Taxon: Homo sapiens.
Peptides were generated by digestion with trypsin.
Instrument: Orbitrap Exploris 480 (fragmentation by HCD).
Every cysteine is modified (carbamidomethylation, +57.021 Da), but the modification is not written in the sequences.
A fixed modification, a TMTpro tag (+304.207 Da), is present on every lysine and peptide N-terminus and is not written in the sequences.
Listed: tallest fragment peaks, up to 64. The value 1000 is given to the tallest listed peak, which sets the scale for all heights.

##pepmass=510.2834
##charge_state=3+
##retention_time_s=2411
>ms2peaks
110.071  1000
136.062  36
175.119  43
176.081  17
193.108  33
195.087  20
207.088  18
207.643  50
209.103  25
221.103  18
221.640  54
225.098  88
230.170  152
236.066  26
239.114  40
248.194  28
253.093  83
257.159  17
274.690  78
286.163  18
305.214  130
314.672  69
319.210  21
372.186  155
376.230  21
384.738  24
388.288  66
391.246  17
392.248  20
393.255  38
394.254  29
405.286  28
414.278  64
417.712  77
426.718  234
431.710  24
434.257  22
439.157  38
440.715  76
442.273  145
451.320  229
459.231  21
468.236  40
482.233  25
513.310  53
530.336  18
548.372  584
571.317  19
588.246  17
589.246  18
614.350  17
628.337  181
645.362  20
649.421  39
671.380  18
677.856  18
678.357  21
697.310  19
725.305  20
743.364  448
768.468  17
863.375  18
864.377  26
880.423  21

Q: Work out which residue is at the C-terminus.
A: K, lysine.

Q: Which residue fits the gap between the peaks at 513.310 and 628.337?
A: The gap is 115.027, which matches aspartate (D), residue mass 115.027.

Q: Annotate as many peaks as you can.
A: 110.071 immonium H, 221.103 HT-H2O internal, 221.640 b1^2, 225.098 DH-CO internal, 239.114 HT internal, 253.093 DH internal, 257.159 b2^2, 274.690 y2^2, 305.214 intact tag, 314.672 b3^2, 372.186 b4^2, 384.738 y4-H2O^2, 414.278 a1, 431.710 b5-H2O^2, 439.157 ADDH internal, 440.715 b5^2, 442.273 b1, 451.320 y1, 482.233 b6-H2O^2, 513.310 b2, 548.372 y2, 628.337 b3, 649.421 y3, 743.364 b4, 768.468 y4-H2O, 880.423 b5

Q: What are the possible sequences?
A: HADDHTPK
Conf.: 99%

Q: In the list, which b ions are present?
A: b1, b2, b3, b4 and b5.

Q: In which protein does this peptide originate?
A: Tight junction protein 1 (TJP1, Q07157), residues 358 to 365.